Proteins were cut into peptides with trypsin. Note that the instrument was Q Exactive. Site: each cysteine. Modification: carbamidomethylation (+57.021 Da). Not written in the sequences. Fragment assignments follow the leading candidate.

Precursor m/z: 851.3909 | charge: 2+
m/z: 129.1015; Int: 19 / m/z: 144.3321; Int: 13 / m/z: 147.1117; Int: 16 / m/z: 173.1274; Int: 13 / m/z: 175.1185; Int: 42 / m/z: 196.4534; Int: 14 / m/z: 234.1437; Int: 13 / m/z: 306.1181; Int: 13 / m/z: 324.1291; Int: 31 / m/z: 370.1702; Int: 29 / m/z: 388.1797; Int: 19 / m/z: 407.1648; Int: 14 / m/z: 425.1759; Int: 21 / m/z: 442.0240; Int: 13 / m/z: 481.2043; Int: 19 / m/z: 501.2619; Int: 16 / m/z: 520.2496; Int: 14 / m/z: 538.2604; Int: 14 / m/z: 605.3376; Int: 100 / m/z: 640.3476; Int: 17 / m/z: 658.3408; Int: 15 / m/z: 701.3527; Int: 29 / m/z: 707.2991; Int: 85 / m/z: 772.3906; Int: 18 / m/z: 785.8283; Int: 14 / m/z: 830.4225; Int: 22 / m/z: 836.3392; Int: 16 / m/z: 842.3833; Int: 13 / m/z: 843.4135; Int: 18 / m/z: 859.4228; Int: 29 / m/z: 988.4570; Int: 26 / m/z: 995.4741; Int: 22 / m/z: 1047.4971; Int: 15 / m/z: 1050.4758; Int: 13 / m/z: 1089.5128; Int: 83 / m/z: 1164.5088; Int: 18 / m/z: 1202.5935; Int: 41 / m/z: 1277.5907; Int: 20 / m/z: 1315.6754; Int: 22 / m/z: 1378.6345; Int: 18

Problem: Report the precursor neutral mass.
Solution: Neutral mass = 2 × (m/z − 1.00728) = 1700.767 Da.

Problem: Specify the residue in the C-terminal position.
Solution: Lysine, K.

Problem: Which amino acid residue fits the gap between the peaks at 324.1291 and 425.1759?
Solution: With a residue mass of 101.0477, threonine (T) matches the gap of 101.0468.

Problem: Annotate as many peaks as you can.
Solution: {"y(1)-H2O+": 129.1015, "y(1)+": 147.1117, "y(2)+": 234.1437, "b(3)-H2O+": 306.1181, "b(3)+": 324.1291, "b(4)-H2O+": 407.1648, "b(4)+": 425.1759, "y(4)+": 481.2043, "b(5)-H2O+": 520.2496, "b(5)+": 538.2604, "y(6)+": 707.2991, "y(7)+": 836.3392, "precursor-H2O++": 842.3833, "b(9)+": 995.4741, "y(9)+": 1050.4758, "y(10)+": 1164.5088, "y(11)+": 1277.5907, "y(12)+": 1378.6345}

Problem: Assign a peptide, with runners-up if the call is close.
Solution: ADHTLNTLEPECSSK [high, 99%]

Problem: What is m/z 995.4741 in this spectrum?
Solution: Identity of m/z 995.4741: b(9)+ - the first 9 residues (ADHTLNTLE), charge 1+.